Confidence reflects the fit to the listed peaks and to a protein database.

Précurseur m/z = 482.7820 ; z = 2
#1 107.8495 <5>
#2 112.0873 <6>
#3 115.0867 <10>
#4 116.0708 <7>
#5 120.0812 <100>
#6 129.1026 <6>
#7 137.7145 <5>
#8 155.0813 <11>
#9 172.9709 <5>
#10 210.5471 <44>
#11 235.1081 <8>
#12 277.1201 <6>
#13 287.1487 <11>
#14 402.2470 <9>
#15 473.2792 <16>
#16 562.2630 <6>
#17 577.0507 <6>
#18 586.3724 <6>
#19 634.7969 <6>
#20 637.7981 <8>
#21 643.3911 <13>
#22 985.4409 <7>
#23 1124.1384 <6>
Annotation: y3 402.25 | y4 473.28 | y5 586.37 | y6 643.39 | immonium R-NH3 112.09
First choice: (-17.03)-QLPGLAVQR [highly likely, 90%]
Mass error: -0.7 ppm; Bonds covered: 4 of 8; Protein match: L-arabinose isomerase (araA, P94523); Residues: 286-294; Organism: Bacillus subtilis; Precursor neutral mass: 963.549 Da; Stretches of unproven order: Q1-P3, V7-R9

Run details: Source organism: Bacillus subtilis subsp. subtilis str. 168. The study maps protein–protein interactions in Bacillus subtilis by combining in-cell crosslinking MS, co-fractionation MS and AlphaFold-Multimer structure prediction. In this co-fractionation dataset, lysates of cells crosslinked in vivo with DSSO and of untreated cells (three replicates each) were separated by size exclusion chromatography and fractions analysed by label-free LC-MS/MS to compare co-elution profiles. Cleaved with trypsin. Instrument of acquisition: Q Exactive.